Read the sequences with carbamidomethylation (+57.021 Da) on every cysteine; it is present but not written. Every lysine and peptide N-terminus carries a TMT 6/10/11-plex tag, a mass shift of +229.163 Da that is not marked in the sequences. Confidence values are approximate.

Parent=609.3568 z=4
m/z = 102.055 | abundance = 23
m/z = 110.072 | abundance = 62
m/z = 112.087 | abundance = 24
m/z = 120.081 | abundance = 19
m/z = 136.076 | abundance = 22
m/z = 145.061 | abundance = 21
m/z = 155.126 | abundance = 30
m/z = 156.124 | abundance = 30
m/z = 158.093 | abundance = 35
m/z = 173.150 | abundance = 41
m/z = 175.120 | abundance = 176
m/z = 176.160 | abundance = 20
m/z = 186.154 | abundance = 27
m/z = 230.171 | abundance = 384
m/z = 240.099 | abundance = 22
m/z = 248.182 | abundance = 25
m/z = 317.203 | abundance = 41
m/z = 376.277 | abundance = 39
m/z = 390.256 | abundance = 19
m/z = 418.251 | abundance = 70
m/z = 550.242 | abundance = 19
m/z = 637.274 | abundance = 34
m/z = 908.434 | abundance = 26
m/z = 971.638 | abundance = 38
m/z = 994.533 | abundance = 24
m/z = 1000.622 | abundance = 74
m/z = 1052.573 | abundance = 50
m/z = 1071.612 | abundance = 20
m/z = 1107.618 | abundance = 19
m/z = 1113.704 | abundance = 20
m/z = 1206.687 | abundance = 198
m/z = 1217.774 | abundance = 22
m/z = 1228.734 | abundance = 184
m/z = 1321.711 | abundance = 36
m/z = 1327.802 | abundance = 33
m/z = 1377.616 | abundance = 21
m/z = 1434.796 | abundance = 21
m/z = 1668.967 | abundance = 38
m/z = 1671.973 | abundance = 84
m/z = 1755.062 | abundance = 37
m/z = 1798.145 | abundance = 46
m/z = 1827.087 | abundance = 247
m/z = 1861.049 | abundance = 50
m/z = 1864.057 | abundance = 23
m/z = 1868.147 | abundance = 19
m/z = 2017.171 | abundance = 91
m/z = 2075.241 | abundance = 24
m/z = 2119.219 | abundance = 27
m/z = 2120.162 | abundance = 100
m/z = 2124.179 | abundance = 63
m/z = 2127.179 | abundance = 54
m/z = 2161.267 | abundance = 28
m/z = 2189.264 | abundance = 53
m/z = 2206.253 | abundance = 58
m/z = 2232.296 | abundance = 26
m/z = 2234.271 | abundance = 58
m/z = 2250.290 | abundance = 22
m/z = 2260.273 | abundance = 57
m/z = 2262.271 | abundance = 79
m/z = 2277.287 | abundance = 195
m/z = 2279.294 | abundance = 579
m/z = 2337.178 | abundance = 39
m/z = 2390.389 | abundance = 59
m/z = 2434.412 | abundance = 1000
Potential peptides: {"STPQKLDVIKSGCSAR": 0.99}
Matched intensity: 52%
Bonds covered: 11 of 15
Protein: Serine/threonine-protein kinase Nek9 (NEK9, Q8TD19)
Protein positions: 357-372
Residues the ladder does not order: P3-K5, G12-S14
What each peak is: 112.087: imm(R-NH3), 158.093: y1-NH3, 175.120: y1, 230.171: cleaved tag, 317.203: b1, 390.256: a2, 418.251: b2, 550.242: y5, 637.274: y6, 994.533: y7, 1000.622: b5, 1107.618: y8, 1113.704: b6, 1206.687: y9, 1228.734: b7, 1321.711: y10, 1327.802: b8, 1434.796: y11, 1798.145: b10, 1868.147: b11-NH3, 2017.171: y14, 2161.267: a14, 2189.264: b14, 2434.412: prec

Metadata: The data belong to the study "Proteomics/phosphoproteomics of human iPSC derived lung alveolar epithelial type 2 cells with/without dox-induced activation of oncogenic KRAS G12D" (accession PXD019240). The biological material was derived from Homo sapiens. Sample conditions: strain: iPSC line with NKX2-1 GFP and SFTPC tdTomato reporters; material: iPSC-derived alveolar epithelial type 2 cells; genotype: doxycycline-inducible KRAS G12D in AAVS1; extract: whole proteome; tmt mix: doxycycline vs vehicle. Digestion protease: trypsin. Spectrometer: Q Exactive HF-X. The software merged each recognised isotope cluster into one peak at charge 1.